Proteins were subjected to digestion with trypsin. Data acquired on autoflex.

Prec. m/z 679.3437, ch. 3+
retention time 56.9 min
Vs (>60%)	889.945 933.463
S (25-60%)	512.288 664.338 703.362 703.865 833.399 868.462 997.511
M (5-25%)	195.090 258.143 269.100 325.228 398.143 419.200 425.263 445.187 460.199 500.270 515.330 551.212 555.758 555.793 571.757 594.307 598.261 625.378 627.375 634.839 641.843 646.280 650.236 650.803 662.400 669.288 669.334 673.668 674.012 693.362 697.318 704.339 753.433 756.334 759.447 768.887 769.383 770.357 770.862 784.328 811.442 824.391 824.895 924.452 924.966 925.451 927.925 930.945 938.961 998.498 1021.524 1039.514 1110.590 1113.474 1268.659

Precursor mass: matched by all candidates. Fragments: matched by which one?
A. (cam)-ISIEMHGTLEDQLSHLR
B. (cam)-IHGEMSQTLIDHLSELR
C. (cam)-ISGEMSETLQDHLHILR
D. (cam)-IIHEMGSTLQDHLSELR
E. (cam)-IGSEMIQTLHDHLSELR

Candidate A, (cam)-ISIEMHGTLEDQLSHLR.

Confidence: 0.85
Ion assignments:
m/z 933.463: y16^2
m/z 889.945: y15^2
m/z 703.865: y12^2 isotope
m/z 512.288: y4
m/z 997.511: y8
m/z 868.462: y7
m/z 833.399: y14^2
m/z 703.362: y12^2
m/z 500.270: b4
m/z 625.378: y5
m/z 425.263: y3
m/z 753.433: y6
m/z 1268.659: y11
m/z 924.452: y16-H2O^2
m/z 1110.590: y9
m/z 258.143: b2
m/z 824.895: y14-NH3^2
m/z 634.839: y11^2
m/z 768.887: y13^2
m/z 555.793: y9^2
m/z 1039.514: b9
m/z 673.668: prec-NH3^3
m/z 697.318: b12-H2O^2
m/z 1021.524: b9-H2O
m/z 924.966: y16-NH3^2
m/z 824.391: y14-H2O^2